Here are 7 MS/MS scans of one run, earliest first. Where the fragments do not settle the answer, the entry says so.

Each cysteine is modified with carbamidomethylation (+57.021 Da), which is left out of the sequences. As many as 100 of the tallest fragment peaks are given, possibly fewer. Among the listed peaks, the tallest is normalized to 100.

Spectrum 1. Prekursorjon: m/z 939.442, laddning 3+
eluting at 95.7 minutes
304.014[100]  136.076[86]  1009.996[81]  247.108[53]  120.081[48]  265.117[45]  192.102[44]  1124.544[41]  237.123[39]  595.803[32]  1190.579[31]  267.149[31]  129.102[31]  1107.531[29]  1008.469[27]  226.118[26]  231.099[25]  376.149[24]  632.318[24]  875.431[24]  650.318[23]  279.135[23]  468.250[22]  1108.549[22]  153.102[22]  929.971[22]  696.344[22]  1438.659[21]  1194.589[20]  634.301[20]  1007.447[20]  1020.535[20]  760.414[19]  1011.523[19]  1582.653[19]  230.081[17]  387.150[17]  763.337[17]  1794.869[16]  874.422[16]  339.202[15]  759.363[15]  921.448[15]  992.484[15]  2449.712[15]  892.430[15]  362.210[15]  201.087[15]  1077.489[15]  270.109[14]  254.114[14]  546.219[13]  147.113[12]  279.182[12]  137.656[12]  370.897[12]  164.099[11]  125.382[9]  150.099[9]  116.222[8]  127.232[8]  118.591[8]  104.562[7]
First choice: YTESSPMPQLEIDESSPYKNELEK selected as M+2 (prob. 0.90)
Modified residues: none
Marked peaks: 129.102: y1-H2O; 136.076: immonium Y; 147.113: y1; 237.123: a2; 247.108: b2-H2O; 265.117: b2; 339.202: int PQL; 376.149: b3-H2O; 632.318: y5; 760.414: y6; 1009.996: y17(2+); 1020.535: y8; 1194.589: y10; 1438.659: y12

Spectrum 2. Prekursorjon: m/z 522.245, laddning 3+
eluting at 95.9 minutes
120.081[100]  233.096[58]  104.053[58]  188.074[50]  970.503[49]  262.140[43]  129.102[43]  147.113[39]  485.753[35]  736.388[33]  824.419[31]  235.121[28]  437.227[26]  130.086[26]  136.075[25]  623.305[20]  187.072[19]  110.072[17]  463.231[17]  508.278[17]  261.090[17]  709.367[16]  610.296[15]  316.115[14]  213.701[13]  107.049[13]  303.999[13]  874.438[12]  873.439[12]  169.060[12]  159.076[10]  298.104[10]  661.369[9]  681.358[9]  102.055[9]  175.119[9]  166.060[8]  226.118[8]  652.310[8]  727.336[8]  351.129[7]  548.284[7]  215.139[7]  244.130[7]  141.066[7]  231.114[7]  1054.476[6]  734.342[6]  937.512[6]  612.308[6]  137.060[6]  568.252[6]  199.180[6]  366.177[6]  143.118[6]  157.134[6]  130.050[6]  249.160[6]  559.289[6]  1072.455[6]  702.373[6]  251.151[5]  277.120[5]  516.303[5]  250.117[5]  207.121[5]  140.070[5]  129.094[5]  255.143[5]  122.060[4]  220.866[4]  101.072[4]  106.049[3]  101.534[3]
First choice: MEGEFPHIDFVDK selected as M+1 (prob. 0.99)
Modified residues: none
Marked peaks: 102.055: immonium E; 104.053: immonium M; 110.072: immonium H; 120.081: immonium F; 129.102: y1-H2O; 130.086: y1-NH3; 147.113: y1; 159.076: int EG-CO; 169.060: int EG-H2O; 187.072: int EG; 233.096: a2; 235.121: int PH; 244.130: y2-H2O; 251.151: int HI; 261.090: b2; 262.140: y2; 277.120: int EF; 298.104: int EGE-H2O; 316.115: int EGE; 366.177: int HID; 437.227: y7(2+); 463.231: int PHID; 485.753: y8(2+); 508.278: y4; 559.289: y9(2+); 610.296: int PHIDF; 623.305: y5; 709.367: int PHIDFV; 736.388: y6; 873.439: y7; 874.438: y7 iso1; 970.503: y8

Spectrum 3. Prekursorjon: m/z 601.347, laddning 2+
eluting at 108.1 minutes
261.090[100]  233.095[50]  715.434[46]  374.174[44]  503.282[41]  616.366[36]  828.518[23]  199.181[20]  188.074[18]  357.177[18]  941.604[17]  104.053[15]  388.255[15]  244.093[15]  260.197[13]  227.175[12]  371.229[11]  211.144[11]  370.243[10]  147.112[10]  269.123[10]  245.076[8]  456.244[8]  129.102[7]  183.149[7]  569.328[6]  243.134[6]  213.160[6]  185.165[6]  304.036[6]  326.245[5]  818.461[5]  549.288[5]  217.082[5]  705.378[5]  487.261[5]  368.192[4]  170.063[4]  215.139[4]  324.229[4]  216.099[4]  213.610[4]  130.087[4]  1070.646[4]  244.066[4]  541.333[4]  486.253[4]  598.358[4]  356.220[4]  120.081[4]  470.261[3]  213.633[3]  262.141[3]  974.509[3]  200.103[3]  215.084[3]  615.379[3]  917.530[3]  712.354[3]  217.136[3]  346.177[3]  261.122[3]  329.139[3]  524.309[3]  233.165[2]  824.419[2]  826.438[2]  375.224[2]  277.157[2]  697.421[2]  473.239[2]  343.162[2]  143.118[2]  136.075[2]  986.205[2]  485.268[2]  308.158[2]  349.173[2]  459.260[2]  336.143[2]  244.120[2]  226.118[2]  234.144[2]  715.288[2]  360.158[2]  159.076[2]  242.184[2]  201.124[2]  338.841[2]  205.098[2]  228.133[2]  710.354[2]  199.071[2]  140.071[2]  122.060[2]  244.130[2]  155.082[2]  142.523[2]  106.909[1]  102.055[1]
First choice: MELIVLN[Deamidated]QIK (prob. 0.99)
Modified residues: deamidation on N7
Marked peaks: 102.055: immonium E; 104.053: immonium M; 129.102: y1-H2O; 130.087: y1-NH3; 147.112: y1; 185.165: int IV-CO; 199.181: int LI-CO; 213.160: int IV; 215.139: int EL-CO; 216.099: int N[Deamidated]Q-CO; 227.175: int LI; 233.095: a2; 242.184: y2-H2O; 243.134: int EL; 244.093: int N[Deamidated]Q; 260.197: y2; 261.090: b2; 326.245: int LIV; 346.177: a3; 356.220: int ELI; 357.177: int LN[Deamidated]Q; 370.243: y3-H2O; 371.229: y3-NH3; 374.174: b3; 388.255: y3; 456.244: int VLN[Deamidated]Q; 459.260: a4; 470.261: int LN[Deamidated]QI; 485.268: y4-H2O; 486.253: y4-NH3; 487.261: b4; 503.282: y4; 616.366: y5; 715.434: y6; 828.518: y7; 941.604: y8; 1070.646: y9

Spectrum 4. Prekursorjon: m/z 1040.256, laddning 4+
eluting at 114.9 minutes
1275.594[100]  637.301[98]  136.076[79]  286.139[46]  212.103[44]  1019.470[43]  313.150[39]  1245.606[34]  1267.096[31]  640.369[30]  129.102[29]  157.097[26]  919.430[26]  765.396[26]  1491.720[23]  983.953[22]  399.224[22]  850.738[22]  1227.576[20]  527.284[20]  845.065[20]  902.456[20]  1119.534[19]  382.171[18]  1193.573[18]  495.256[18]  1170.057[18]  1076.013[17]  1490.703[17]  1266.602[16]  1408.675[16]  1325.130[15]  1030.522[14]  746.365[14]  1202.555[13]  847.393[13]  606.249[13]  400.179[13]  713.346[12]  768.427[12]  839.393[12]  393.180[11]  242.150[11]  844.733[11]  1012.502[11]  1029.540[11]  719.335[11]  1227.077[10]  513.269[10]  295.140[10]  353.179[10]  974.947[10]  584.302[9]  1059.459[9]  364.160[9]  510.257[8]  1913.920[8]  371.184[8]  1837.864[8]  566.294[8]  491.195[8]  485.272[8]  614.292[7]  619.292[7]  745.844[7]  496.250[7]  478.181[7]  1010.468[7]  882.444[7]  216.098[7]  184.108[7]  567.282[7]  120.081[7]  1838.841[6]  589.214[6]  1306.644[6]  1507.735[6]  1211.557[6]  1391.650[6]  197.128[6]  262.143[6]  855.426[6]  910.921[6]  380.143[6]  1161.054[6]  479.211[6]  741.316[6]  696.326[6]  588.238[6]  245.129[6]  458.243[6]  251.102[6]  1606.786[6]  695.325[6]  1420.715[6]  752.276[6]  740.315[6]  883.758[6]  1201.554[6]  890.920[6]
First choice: GVEIQIQNFTDYVVPNTSLAEGSSDANLYQHKPFMDK selected as M+2 (prob. 0.99)
Modified residues: none
Marked peaks: 120.081: immonium F; 129.102: a2; 136.076: immonium Y; 157.097: b2; 184.108: int PN-CO; 197.128: int VP; 212.103: int PN; 216.098: int NT; 242.150: int IQ; 245.129: int PF; 262.143: y2; 286.139: b3; 295.140: int PNT-H2O; 313.150: int PNT; 380.143: int TDY; 393.180: y3; 399.224: b4; 400.179: int PNTS; 479.211: int TDYV; 491.195: int PFMD; 510.257: b5-NH3; 513.269: int PNTSL; 527.284: b5; 584.302: int PNTSLA; 619.292: y5-H2O; 637.301: y5; 640.369: b6; 746.365: y12(2+); 765.396: y6; 768.427: b7; 847.393: y14(2+); 850.738: y23(3+); 883.758: y24(3+); 890.920: y15(2+); 902.456: y7; 910.921: y16-NH3(2+); 919.430: y16(2+); 974.947: y17-H2O(2+); 983.953: y17(2+); 1010.468: y18-H2O(2+); 1012.502: b9-NH3; 1019.470: y18(2+); 1029.540: b9; 1030.522: y8; 1076.013: y19(2+); 1119.534: y20(2+); 1161.054: y21-H2O(2+); 1170.057: y21(2+); 1193.573: y9; 1227.077: y22(2+); 1227.576: y22(2+) iso1; 1245.606: b11; 1266.602: y23-H2O(2+); 1267.096: y23-NH3(2+); 1275.594: y23(2+); 1306.644: y10; 1325.130: y24(2+); 1391.650: b12-NH3; 1408.675: b12; 1420.715: y11; 1490.703: b13-NH3; 1491.720: y12; 1507.735: b13; 1606.786: b14; 1837.864: y16

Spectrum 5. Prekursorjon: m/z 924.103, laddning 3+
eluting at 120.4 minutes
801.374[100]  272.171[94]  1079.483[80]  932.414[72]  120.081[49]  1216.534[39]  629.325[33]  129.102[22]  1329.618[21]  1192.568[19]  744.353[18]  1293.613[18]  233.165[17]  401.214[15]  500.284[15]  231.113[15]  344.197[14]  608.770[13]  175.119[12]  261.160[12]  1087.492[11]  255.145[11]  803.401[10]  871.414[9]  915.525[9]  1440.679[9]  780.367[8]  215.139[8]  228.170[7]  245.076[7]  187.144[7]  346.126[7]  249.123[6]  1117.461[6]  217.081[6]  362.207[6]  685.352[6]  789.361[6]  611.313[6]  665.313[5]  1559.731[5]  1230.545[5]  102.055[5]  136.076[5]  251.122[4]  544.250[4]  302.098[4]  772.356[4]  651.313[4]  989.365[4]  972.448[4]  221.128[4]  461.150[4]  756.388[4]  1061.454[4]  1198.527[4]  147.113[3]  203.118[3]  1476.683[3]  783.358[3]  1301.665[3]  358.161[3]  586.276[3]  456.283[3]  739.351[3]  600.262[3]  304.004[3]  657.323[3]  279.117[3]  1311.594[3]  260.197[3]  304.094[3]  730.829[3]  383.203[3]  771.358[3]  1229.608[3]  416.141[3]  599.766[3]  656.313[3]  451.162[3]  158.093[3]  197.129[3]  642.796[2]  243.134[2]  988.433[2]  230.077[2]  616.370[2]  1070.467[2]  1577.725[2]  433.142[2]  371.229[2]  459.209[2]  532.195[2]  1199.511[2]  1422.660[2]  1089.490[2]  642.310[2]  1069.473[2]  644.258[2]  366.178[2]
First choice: VKIDNDADTDEIFTLFMGDEVEPR selected as M+1 (prob. 0.98)
Modified residues: none
Marked peaks: 102.055: immonium E; 120.081: immonium F; 158.093: y1-NH3; 175.119: y1; 187.144: int TL-CO; 197.129: int TL-H2O; 215.139: int TL; 217.081: int DT; 221.128: int FT-CO; 228.170: b2; 230.077: int DN; 231.113: int FT-H2O; 233.165: int IF-CO; 243.134: int EI; 245.076: int DE; 249.123: int FT; 251.122: int FM-CO; 255.145: y2-NH3; 261.160: int IF; 272.171: y2; 279.117: int FM; 302.098: int DAD; 304.094: int MGD; 344.197: int IFT-H2O; 346.126: int TDE; 358.161: int DEI; 362.207: int IFT; 383.203: y3-H2O; 401.214: y3; 416.141: int DNDA; 451.162: int FMGD; 456.283: b4; 459.209: int TDEI; 461.150: int DTDE; 500.284: y4; 544.250: b10(2+); 599.766: b11-H2O(2+); 600.262: b11-NH3(2+); 608.770: b11(2+); 611.313: y5-H2O; 629.325: y5; 656.313: b12-H2O(2+); 665.313: b12(2+); 685.352: b6; 744.353: y6; 756.388: b7; 780.367: b14-H2O(2+); 783.358: y7-H2O; 801.374: y7; 871.414: b8; 932.414: y8; 1069.473: b10-H2O; 1070.467: b10-NH3; 1079.483: y9; 1087.492: b10; 1192.568: y10; 1198.527: b11-H2O; 1199.511: b11-NH3; 1216.534: b11; 1293.613: y11; 1329.618: b12; 1422.660: y12-H2O; 1440.679: y12; 1476.683: b13; 1559.731: b14-H2O; 1577.725: b14

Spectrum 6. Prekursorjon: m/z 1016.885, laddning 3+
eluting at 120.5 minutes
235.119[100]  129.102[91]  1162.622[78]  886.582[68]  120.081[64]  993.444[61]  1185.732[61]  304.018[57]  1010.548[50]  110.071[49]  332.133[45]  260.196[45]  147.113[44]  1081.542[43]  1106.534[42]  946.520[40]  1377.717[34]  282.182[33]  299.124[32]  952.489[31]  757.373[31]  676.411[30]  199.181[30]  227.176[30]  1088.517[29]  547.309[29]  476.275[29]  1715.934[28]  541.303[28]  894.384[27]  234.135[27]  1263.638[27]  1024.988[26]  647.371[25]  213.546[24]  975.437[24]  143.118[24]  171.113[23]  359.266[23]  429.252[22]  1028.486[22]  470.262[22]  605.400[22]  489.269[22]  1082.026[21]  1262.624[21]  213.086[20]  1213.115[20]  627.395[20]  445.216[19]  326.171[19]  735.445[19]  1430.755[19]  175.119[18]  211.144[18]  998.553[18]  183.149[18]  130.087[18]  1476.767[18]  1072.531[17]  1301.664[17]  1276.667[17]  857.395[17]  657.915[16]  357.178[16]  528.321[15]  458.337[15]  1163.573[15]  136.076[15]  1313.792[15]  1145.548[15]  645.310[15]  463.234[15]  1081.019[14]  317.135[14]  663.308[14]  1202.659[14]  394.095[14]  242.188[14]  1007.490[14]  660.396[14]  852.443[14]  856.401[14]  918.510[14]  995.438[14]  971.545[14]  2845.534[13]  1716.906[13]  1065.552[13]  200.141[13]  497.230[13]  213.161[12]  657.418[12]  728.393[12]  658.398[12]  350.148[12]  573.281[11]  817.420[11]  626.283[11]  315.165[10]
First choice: HPDIAECAVIGVNDELKGEIPLAFVVLK selected as M+2 (prob. 0.55); alternatively HPDIAECAVIGVN[Deamidated]DELKGEIPLAFVVLK selected as M+1 (prob. 0.40)
Deamidation and a 13C precursor both add about 1 Da.
Marked peaks for the first candidate: 110.071: immonium H; 120.081: immonium F; 129.102: y1-H2O; 130.087: y1-NH3; 147.113: y1; 235.119: b2; 242.188: y2-H2O; 260.196: y2; 282.182: int PLA; 315.165: int KGE; 326.171: int PDI; 332.133: b3-H2O; 350.148: b3; 359.266: y3; 429.252: int PLAF; 445.216: b4-H2O; 458.337: y4; 463.234: b4; 497.230: b9(2+); 528.321: int PLAFV; 573.281: b11-H2O(2+); 605.400: y5; 645.310: b6-H2O; 657.418: y12(2+); 657.915: y12(2+) iso1; 663.308: b6; 886.582: y8; 894.384: b8; 975.437: b9-H2O; 993.444: b9; 1010.548: precursor-NH3(3+); 1072.531: b20-NH3(2+); 1081.019: b20(2+); 1088.517: b10-H2O; 1106.534: b10; 1145.548: b11-H2O; 1163.573: b11; 1185.732: y11; 1213.115: b23-NH3(2+); 1262.624: b12; 1263.638: b12 iso1

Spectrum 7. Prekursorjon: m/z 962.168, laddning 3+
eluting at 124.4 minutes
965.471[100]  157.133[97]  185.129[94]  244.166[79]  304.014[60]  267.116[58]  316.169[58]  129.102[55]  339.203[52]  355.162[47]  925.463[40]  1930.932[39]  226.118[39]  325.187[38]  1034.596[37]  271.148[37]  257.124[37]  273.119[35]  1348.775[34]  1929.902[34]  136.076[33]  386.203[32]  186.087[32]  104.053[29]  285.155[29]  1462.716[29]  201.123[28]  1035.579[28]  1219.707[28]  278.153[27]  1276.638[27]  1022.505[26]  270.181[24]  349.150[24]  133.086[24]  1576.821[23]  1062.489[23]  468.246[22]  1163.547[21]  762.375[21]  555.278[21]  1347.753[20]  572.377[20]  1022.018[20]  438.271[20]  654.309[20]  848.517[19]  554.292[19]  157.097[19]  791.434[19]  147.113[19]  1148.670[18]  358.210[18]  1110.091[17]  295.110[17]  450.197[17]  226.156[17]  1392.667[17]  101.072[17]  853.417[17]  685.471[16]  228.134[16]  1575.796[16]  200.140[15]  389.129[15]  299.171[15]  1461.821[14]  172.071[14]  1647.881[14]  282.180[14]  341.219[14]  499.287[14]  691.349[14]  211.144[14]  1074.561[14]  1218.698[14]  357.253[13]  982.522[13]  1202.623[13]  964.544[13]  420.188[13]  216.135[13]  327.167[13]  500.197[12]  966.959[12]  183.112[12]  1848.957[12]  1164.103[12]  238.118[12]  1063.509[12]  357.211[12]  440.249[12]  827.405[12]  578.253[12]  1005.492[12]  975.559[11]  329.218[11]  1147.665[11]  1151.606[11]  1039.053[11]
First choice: GVISVTGNLLPQEIADLTHYALQGDMK selected as M+1 (prob. 0.95); alternatively GVISVTGN[Deamidated]LLPQEIADLTHYALQGDMK (prob. 0.05)
Deamidation and a 13C precursor both add about 1 Da.
Modified residues: none
Marked peaks for the first candidate: 101.072: immonium Q; 104.053: immonium M; 129.102: a2; 136.076: immonium Y; 147.113: y1; 157.097: b2; 270.181: b3; 273.119: int TGN; 278.153: y2; 285.155: int GNL; 299.171: int LQG; 329.218: a4; 339.203: b4-H2O; 341.219: int NLL; 355.162: int PQE; 357.211: b4; 386.203: int TGNL; 438.271: b5-H2O; 450.197: y4; 468.246: int LPQE; 578.253: y5; 654.309: int PQEIAD; 691.349: y6; 762.375: y7; 925.463: y8; 965.471: y17(2+); 1022.018: y18(2+); 1034.596: b11-NH3; 1062.489: y9; 1163.547: y10; 1164.103: y21(2+); 1276.638: y11; 1462.716: y13; 1575.796: y14; 1929.902: y17

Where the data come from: Material from Helicobacter cinaedi CCUG 18818 = ATCC BAA-847 was analysed. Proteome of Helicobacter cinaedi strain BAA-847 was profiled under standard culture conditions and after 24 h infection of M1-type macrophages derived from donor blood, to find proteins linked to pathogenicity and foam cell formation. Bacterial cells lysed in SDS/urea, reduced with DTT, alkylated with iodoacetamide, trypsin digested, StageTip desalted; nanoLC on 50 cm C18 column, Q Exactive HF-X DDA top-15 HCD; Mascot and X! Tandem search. Conditions of this sample: strain: ATCC BAA-847. Enzymatic digestion was performed using trypsin.